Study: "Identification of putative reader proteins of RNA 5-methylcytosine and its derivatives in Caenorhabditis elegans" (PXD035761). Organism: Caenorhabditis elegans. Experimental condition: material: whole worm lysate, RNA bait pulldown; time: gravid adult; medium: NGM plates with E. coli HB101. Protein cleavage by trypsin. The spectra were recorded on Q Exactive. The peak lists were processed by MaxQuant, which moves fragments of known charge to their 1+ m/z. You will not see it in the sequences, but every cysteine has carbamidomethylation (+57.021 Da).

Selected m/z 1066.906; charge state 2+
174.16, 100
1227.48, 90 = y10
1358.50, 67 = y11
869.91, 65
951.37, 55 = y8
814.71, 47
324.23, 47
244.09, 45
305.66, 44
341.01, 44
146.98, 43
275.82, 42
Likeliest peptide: AAQDEEMMFEDEDSWDGK, weak, 60% or none of these, weak, 40%